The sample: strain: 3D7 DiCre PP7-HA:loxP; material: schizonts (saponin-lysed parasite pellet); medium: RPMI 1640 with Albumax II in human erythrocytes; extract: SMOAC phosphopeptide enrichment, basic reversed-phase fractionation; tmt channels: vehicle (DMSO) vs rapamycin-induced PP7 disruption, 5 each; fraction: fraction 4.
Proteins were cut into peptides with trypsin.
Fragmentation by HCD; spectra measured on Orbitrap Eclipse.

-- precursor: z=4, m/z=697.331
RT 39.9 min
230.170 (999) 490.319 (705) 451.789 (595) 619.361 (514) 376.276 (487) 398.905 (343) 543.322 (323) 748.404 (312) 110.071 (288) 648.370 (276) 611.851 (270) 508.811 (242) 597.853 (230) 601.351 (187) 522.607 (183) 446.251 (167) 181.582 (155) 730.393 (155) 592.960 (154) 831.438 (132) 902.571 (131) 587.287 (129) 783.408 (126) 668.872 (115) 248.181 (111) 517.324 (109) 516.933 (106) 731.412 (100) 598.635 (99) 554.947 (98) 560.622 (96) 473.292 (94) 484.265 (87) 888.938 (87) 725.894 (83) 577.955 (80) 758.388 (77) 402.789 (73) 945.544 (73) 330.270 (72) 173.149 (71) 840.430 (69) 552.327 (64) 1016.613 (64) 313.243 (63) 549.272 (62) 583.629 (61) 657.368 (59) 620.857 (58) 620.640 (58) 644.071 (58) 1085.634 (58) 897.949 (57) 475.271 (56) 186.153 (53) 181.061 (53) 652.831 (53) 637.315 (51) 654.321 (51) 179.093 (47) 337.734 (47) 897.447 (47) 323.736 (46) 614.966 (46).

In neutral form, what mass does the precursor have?
2785.295 Da, i.e. (m/z − 1.00728) × 4.

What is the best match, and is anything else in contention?
[+229.1629]-SK[+229.1629]LDNS[+79.9663]HNNDNNM[+15.9949]EENK[+229.1629]
Conf.: 99%
Next best: nothing close

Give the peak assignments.
376.276 [y1+]; 490.319 [y2+]; 619.361 [y3+]; 748.404 [y4+]; 337.734 [b2++]; 902.571 [b4+]; 451.789 [b4++]; 1016.613 [b5+]; 508.811 [b5++]; 473.292 [y2-NH3+]; 601.351 [y3-H2O+]; 730.393 [y4-H2O+]; 831.438 [y5-CH4SO+]; 1085.634 [b6-H3PO4+]; 543.322 [b6-H3PO4++]; 611.851 [b7-H3PO4++]; 668.872 [b8-H3PO4++]; 725.894 [b9-H3PO4++]; 783.408 [b10-H3PO4++]; 840.430 [b11-H3PO4++]; 897.447 [b12-H3PO4++]; 110.071 [imm(H)]; 230.170 [tag ion]; 897.949 [b12-H3PO4++ iso1]

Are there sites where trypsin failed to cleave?
Missed cleavage count: 1; located after K2.

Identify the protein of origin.
Zinc finger protein, putative (PF3D7_1468900, Q8IKE8), residues 196 to 212.